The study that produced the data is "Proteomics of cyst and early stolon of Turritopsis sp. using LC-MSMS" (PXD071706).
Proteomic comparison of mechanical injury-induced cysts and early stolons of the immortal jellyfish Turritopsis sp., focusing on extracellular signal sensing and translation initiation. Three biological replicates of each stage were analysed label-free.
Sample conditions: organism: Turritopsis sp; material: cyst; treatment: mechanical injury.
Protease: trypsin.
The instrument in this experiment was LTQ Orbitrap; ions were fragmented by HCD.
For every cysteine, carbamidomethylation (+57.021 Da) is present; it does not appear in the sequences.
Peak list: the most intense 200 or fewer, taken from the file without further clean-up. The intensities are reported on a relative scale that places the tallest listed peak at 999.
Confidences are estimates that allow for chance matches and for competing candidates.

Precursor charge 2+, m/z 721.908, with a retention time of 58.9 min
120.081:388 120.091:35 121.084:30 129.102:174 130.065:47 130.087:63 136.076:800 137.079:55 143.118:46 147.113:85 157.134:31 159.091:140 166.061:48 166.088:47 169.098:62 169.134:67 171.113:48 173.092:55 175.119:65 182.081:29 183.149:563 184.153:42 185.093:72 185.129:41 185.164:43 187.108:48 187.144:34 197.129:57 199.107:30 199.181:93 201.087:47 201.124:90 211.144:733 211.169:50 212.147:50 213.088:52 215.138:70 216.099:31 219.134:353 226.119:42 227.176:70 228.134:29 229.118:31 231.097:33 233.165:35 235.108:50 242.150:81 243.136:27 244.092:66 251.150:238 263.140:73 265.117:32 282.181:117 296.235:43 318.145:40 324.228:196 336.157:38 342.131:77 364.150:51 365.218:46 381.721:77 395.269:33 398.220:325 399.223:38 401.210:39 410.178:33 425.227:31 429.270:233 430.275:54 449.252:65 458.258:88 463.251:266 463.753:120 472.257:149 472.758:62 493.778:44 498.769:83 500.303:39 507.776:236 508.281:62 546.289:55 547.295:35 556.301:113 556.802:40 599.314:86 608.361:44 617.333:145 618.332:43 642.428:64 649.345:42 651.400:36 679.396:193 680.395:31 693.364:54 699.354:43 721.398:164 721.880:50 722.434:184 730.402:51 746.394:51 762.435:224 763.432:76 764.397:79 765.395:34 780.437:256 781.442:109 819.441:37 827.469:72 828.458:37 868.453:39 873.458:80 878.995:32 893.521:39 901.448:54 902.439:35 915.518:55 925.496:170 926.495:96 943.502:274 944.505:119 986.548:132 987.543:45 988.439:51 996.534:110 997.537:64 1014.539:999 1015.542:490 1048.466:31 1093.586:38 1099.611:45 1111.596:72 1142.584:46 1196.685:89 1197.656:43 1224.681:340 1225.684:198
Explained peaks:
F immonium 120.081
F immonium iso1 121.084
Y immonium 136.076
Y immonium iso1 137.079
int LA-CO 157.134
int AP 169.098
int AT 173.092
int PL-CO 183.149
int PL-CO iso1 184.153
int LA 185.129
int II-CO 199.181
y2-H2O 201.124
int PL 211.144
int PL iso1 212.147
y2 219.134
int II 227.176
int YA 235.108
b2 251.150
int TY 265.117
int PLA 282.181
int ATY-H2O 318.145
int PII 324.228
int ATY 336.157
b7-H2O++ 381.721
b3 398.220
b3 iso1 399.223
y4 429.270
y4 iso1 430.275
b8-H2O++ 463.251
b8-H2O++ iso1 463.753
b8++ 472.257
b8++ iso1 472.758
b9-H2O++ 498.769
y5 500.303
b9++ 507.776
b9++ iso1 508.281
int PLATY 546.289
int PLATY iso1 547.295
b10++ 556.301
b10++ iso1 556.802
b5 608.361
int PLATYA 617.333
int PLATYA iso1 618.332
a6 651.400
b6 679.396
b6 iso1 680.395
b7-H2O 762.435
b7-H2O iso1 763.432
b7 780.437
b7 iso1 781.442
b8-H2O 925.496
b8-H2O iso1 926.495
b8 943.502
b8 iso1 944.505
a9 986.548
a9 iso1 987.543
b9-H2O 996.534
b9-H2O iso1 997.537
b9 1014.539
b9 iso1 1015.542
b10-H2O 1093.586
b10 1111.596
a11 1196.685
b11 1224.681
b11 iso1 1225.684
First choice: IHFPLATYAPIIS (99%)
Mods: none
Bonds covered: 9 of 12
Measured neutral mass: 1441.801 Da
Order taken from the database: I1-H2, P4-L5, I12-S13